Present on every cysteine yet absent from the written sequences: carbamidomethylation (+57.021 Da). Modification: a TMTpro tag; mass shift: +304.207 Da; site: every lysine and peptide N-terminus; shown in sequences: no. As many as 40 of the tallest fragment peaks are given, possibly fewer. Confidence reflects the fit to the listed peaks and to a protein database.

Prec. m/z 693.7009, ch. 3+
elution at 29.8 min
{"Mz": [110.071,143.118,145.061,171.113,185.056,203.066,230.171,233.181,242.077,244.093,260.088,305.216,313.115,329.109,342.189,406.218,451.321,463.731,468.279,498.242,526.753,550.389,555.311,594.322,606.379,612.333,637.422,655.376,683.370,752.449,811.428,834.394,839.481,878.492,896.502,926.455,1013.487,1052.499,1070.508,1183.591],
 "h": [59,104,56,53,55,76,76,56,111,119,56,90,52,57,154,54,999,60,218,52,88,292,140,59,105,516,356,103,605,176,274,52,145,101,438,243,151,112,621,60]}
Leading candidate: YSGAQDSGIGSDSVK - very strong
Modified residues: only the fixed ones
Chemical formula: C76[13C]14H145N19[15N]4O32
Theoretical neutral mass: 2078.0777 Da
Error: +1.5 ppm
Explained intensity: 88%
Backbone bonds with an ion: 14 of 14
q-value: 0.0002
Order not fixed by the main ion series: none
Peak labels: internal GI-CO (143.118); internal SG (145.061); internal GI (171.113); internal DS-H2O (185.056); internal DS (203.066); internal DSG-H2O (242.077); internal QD (244.093); internal DSG (260.088); cleaved tag (305.216); y1 (451.321); b1 (468.279); y2 (550.389); b2 (555.311); b3-H2O (594.322); b3 (612.333); y3 (637.422); a4 (655.376); b4 (683.370); y4 (752.449); b5 (811.428); y5 (839.481); y6-H2O (878.492); y6 (896.502); b6 (926.455); b7 (1013.487); b8-H2O (1052.499); b8 (1070.508); b9 (1183.591)

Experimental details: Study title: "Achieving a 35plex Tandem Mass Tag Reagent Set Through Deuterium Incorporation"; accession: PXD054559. organism=Homo sapiens. Recorded for this sample: material: cells. Protease used: trypsin. Which fragmentation method? HCD.